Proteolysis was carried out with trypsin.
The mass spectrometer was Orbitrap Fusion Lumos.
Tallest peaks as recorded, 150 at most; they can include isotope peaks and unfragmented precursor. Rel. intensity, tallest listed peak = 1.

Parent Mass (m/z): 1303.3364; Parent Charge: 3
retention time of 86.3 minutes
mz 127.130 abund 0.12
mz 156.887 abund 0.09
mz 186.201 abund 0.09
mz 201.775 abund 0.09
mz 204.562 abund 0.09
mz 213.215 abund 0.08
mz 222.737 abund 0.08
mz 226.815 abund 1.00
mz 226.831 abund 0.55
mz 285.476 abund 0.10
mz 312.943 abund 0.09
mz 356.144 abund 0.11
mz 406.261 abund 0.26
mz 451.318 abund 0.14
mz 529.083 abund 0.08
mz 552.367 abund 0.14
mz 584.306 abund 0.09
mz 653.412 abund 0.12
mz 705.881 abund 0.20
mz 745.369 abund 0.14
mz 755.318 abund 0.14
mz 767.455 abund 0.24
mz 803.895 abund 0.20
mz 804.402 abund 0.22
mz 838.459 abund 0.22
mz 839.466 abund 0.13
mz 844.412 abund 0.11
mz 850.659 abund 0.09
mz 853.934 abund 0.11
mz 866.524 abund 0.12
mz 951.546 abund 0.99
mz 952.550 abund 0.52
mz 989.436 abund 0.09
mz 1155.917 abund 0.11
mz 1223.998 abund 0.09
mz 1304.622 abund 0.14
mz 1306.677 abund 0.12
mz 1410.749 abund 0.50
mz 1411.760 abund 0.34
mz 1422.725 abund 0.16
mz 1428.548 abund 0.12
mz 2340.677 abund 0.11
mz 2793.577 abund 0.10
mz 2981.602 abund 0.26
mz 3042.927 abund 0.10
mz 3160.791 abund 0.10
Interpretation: [TMTpro]-TPTSFLPEEDQGVFMTTAQLPSGATMVNTTK[TMTpro]
Certainty: highly likely
Mods: a TMTpro tag on the N-terminus and a TMTpro tag on K31
Molecular formula: C159[13C]14H277N37[15N]4O56S2
Calculated monoisotopic mass: 3906.9880 Da
Matched intensity: 47%
Bond coverage: 10 of 30
Order not fixed by the main ion series: P2-F5, P7-E9, D10-L20, P21-M26
Matched peaks:
- 127.13: reporter ion
- 356.14: PEE internal
- 406.26: b1
- 451.32: y1
- 552.37: y2
- 653.41: y3
- 705.88: y11++
- 767.46: y4
- 838.46: b5
- 839.47: b5 13C
- 866.52: y5
- 951.55: b6
- 952.55: b6 13C
- 1306.68: b9
- 1410.75: y11
- 1411.76: y11 13C